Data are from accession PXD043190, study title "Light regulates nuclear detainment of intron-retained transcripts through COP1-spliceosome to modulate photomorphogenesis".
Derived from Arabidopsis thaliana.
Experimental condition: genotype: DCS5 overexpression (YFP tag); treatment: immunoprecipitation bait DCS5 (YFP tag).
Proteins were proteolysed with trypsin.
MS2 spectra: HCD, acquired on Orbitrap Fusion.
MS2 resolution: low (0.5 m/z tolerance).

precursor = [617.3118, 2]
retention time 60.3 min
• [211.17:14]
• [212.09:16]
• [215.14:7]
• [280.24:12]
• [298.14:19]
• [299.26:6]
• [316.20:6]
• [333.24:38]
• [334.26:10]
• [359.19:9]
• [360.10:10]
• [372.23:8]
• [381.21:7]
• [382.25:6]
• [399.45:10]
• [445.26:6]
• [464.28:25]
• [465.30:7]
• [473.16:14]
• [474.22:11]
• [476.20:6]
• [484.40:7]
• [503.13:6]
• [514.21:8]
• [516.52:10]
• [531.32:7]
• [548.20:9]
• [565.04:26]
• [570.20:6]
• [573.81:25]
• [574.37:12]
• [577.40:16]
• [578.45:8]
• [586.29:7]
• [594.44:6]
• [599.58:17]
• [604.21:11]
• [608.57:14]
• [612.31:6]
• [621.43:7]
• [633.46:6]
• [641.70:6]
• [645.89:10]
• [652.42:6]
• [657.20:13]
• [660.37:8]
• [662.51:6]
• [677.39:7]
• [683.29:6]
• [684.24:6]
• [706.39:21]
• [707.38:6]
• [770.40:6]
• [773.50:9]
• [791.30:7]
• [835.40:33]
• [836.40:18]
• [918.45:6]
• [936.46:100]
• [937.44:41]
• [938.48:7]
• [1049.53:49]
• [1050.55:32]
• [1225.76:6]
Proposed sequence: SPLTEEIMWK (prob. 99%)
Modified residues: none
Elemental formula: C56H88N12O17S
Cleavages seen: 8 of 9
Explained peaks:
mz,ion
333.24,y2 +WK
464.28,y3 +M
577.40,y4 +I
706.39,y5 +E
835.40,y6 +E
936.46,y7 +T
1049.53,y8 +L
573.81,y9++ +P
298.14,b3 +SPL
657.20,b6 +TEE
770.40,b7 +I
316.20,y2-NH3
918.45,y7-H2O
565.04,y9-H2O++
280.24,b3-H2O
381.21,b4-H2O
608.57,prec-H2O++
465.30,y3 isotope
578.45,y4 isotope
707.38,y5 isotope
836.40,y6 isotope
937.44,y7 isotope
1050.55,y8 isotope